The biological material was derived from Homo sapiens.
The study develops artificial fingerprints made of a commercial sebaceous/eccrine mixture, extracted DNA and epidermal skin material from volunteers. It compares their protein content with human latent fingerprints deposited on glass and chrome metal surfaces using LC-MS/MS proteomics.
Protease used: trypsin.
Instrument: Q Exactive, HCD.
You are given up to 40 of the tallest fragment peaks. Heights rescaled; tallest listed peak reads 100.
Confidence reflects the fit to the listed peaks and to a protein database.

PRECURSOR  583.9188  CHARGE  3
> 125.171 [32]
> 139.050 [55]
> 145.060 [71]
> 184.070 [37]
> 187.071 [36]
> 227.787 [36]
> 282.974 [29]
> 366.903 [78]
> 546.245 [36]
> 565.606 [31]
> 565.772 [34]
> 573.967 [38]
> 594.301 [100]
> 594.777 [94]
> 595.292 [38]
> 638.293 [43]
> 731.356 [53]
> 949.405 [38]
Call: GSGSGQ[Deamidated]SPSSGQ[Deamidated]HGTGFGR 85%
PTMs: deamidation on Q6 and deamidation on Q12
Monoisotopic mass: 1748.7350 Da
Precursor error: -0.3 ppm
Matched intensity: 53%
Bond coverage: 6 of 18
Protein: Hornerin (HRNR, Q86YZ3)
Stretches of unproven order: G1-S2, G3-Q6, S9-Q12, G14-R19
Peak labels:
m/z 145.060: b2+
m/z 184.070: b3-H2O+
m/z 187.071: GQ[Deamidated] internal
m/z 546.245: y11++
m/z 594.301: y6+
m/z 594.777: y12++
m/z 638.293: y13++
m/z 731.356: y7+